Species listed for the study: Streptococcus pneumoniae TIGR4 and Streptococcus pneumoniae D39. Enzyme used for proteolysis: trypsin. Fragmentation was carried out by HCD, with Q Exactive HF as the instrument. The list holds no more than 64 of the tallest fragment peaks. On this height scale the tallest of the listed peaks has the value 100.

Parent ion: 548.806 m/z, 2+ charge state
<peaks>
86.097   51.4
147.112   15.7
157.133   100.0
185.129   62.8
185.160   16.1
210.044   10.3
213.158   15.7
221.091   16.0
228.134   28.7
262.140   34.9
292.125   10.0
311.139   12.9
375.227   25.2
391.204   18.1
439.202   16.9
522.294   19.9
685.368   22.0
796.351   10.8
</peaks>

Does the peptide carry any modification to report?
Nope.

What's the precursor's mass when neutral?
1095.597 Da, obtained as 2 × (m/z − 1.00728).

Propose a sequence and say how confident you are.
1. ALVQYFIDK | secure, 99%

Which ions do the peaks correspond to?
86.097 is immonium L/I, 147.112 is y1, 157.133 is a2, 185.129 is b2, 228.134 is int VQ, 262.140 is y2, 311.139 is int YF, 375.227 is y3, 439.202 is int QYF, 522.294 is y4, 685.368 is y5

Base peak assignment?
m/z 157.133 is due to a2, that is, the first 2 residues (AL), charge 1+, minus CO.

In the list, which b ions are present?
b2.

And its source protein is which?
N-acetylneuraminate lyase (SP_1676, A0A0H2UR28, Streptococcus pneumoniae), residues 31 to 39.